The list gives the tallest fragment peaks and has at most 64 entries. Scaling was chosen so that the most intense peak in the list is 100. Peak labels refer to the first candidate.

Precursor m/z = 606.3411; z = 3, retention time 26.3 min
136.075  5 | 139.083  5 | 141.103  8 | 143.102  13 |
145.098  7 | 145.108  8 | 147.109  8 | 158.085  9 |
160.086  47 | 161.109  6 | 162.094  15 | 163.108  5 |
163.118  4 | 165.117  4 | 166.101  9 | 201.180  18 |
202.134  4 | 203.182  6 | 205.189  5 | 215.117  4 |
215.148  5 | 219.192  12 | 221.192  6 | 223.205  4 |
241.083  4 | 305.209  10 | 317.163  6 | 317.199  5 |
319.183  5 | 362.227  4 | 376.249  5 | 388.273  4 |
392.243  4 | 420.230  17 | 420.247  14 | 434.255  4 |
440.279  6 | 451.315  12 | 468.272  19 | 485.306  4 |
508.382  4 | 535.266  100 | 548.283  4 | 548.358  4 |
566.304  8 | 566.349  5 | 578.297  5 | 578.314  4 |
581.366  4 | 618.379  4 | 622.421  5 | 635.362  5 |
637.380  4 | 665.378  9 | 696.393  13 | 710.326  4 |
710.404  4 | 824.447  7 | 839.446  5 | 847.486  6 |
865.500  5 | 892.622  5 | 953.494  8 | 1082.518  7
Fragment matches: 451.315 = y1+, 566.349 = y2+, 710.404 = y4+, 839.446 = y5+, 420.230 = y5++, 392.243 = b1+, 566.304 = b3+, 665.378 = b4+, 865.500 = b6+, 635.362 = y3-H2O+, 847.486 = b6-H2O+
Top hit: (itraq8)-SSSVLSLEGSDK(itraq8)
P(correct): 90%
PTMs: an iTRAQ 8-plex tag on the N-terminus and an iTRAQ 8-plex tag on K12
Calculated monoisotopic mass: 1816.0039 Da
Cleavages seen: 8 of 11

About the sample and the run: The sample under study is from Mus musculus. Recorded for this sample: material: cultured fibroblast cells; time: 24 h treatment; medium: DMEM with 10% fetal bovine serum; mixed in run: normal NIH-3T3 and Ras-transformed NIH-3T3 cells treated with vehicle (DMSO), geldanamycin, PU-H71 or pochoxime A. Digest: trypsin. Instrument used: TripleTOF 5600.